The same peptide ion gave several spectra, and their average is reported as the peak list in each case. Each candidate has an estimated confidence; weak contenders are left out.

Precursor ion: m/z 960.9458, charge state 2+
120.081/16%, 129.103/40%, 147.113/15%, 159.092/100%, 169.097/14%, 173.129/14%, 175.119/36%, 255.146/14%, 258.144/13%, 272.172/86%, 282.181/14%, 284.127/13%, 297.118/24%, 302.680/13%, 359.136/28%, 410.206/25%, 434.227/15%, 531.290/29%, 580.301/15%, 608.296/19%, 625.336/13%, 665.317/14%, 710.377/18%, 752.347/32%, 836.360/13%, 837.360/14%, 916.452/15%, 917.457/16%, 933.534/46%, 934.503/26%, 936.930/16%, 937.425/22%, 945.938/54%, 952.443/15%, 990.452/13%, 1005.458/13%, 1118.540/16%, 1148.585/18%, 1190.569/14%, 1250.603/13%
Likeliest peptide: AMGVDAWSLANHFSQMR (strong, 90%)
Protein match: Penicillin-binding protein activator LpoA (lpoA, P45464)
Species: Escherichia coli
Residues whose order the peaks leave open: A1-W7, S8-L9, A10-S14, Q15-M16
Annotated peaks: immonium F = 120.081, immonium W = 159.092, y1 = 175.119, y3 = 434.227, y16-H2O++ = 916.452, precursor-NH3++ = 952.443, y8 = 990.452, y10 = 1190.569

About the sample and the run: The origin of the sample is Escherichia coli. The method of fragmentation was HCD.